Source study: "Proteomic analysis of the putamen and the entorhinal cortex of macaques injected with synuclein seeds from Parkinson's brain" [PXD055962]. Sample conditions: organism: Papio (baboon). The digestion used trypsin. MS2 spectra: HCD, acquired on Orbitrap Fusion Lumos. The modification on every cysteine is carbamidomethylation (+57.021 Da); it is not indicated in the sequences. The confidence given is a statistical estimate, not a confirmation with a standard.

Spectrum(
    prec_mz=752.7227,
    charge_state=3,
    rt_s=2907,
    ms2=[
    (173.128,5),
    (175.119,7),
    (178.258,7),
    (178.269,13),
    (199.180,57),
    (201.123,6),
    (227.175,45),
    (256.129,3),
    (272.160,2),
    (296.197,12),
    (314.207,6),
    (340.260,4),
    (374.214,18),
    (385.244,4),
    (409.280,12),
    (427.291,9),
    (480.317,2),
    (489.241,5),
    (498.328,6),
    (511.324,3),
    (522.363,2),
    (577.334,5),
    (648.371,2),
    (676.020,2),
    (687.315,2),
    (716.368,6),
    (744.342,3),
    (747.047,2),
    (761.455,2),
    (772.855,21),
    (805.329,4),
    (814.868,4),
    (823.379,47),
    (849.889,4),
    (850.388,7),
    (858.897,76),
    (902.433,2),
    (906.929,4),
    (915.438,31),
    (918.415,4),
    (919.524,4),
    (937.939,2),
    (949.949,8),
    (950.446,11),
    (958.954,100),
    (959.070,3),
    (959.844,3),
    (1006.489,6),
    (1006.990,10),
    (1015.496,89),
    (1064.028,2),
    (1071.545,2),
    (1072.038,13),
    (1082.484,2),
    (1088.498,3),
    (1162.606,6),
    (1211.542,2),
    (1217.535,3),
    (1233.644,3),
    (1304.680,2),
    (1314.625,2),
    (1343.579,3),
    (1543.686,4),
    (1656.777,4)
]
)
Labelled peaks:
int IS-CO	173.128
y1	175.119
a2	199.180
int IS	201.123
b2	227.175
int SLA	272.160
int LIS-H2O	296.197
int LIS	314.207
b3	340.260
y3	374.214
int ISLA	385.244
b4-H2O	409.280
b4	427.291
y4	489.241
b5-H2O	522.363
y6	716.368
y13^2+	744.342
precursor-NH3^3+	747.047
y14^2+	772.855
y15-NH3^2+	814.868
y15^2+	823.379
y16-H2O^2+	849.889
y16-NH3^2+	850.388
y16^2+	858.897
y8	902.433
y17-NH3^2+	906.929
y17^2+	915.438
y18-H2O^2+	949.949
y18-NH3^2+	950.446
y18^2+	958.954
y19-H2O^2+	1006.489
y19-NH3^2+	1006.990
y19^2+	1015.496
y20^2+	1072.038
y10	1088.498
y11	1217.535
Candidate: ILISLATGNREEGGENLDQAR
Estimated probability: 99%
Mods: none | Formula: C93H158N30O35 | Explained intensity: 87% | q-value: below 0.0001 | Precursor neutral mass: 2255.146 Da | Stretches of unproven order: N9-R10, E12-G13, G14-E15, N16-L17, Q19-A20